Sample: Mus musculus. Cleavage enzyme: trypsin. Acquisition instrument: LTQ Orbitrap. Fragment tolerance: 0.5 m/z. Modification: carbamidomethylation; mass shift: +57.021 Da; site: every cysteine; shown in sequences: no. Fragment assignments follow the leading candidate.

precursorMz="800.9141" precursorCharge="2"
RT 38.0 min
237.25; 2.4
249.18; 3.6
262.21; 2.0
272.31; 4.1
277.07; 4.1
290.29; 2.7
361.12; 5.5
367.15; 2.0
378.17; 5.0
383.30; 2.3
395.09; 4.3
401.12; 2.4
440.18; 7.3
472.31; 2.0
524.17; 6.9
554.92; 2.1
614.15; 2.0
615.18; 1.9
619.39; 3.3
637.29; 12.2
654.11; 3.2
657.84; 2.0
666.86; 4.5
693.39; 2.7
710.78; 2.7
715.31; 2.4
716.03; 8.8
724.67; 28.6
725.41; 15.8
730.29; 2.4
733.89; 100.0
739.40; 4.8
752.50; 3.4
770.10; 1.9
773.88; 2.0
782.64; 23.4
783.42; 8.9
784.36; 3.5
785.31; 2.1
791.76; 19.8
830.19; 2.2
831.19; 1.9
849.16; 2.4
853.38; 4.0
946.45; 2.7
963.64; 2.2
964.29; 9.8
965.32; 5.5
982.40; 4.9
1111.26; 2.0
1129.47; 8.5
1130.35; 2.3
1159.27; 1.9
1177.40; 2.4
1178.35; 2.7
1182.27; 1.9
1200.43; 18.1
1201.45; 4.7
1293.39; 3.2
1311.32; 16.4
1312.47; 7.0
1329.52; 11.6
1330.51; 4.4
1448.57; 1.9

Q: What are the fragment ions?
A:
- 637.29: y5
- 853.38: y7 +TD
- 982.40: y8 +E
- 1129.47: y9 +F
- 1200.43: y10 +A
- 1329.52: y11 +E
- 733.89: y12++ +H
- 401.12: b3 +K[+6.0201]HE
- 964.29: b8
- 730.29: b6-H2O
- 946.45: b8-H2O
- 724.67: b12++ or y12-H2O++
- 791.76: prec-H2O++
- 1130.35: y9 13C
- 1201.45: y10 13C
- 1330.51: y11 13C

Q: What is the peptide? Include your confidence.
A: K[+6.0201]HEAFETDFTVHK[+6.0201]
Estimated confidence: 0.99

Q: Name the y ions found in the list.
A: y5, y7, y8, y9, y10, y11 and y12.

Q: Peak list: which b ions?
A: b3 and b8.

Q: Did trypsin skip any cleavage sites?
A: Zero.